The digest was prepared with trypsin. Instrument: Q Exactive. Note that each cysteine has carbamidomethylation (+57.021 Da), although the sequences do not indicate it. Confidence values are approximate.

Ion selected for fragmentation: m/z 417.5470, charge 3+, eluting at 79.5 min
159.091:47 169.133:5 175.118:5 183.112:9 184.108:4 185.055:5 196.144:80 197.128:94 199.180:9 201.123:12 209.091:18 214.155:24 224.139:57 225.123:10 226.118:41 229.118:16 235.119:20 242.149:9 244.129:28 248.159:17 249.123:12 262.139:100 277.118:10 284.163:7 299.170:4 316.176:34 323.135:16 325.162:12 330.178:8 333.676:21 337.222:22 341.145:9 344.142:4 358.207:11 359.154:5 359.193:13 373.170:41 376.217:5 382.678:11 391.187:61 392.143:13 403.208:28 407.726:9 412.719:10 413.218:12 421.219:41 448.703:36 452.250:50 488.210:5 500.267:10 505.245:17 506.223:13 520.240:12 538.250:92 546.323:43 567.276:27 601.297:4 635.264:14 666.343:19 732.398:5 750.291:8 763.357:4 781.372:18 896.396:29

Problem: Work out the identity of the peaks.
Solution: {"y2": 262.14, "y4": 538.25, "b2-H2O": 224.14, "b4-H2O": 452.25, "y3-H2O": 373.17, "y7++": 448.70, "y7": 896.40, "y2-H2O": 244.13, "b5-H2O": 567.28, "a2": 214.16, "b3-H2O": 337.22, "y5++": 333.68, "y5": 666.34, "y6": 781.37, "y8++": 505.25, "LD internal": 229.12, "DDKF internal": 506.22, "FED internal": 392.14, "LD-CO internal": 201.12, "y5-NH3++": 325.16, "y4-H2O": 520.24, "FE-CO internal": 249.12, "y6-NH3++": 382.68, "b2-NH3": 225.12, "FE internal": 277.12, "b2": 242.15, "DDK internal": 359.15, "y6-H2O": 763.36, "LDD internal": 344.14}

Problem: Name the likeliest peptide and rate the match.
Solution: QLLDDKFEDK, 0.99
Likely co-fragmented peptide: HPVSPWGLQTK, 3+, precursor 417.23. Ions: b2 235.12, y2 248.16, y3 376.22, b4 421.22, y5 546.32, y6 732.40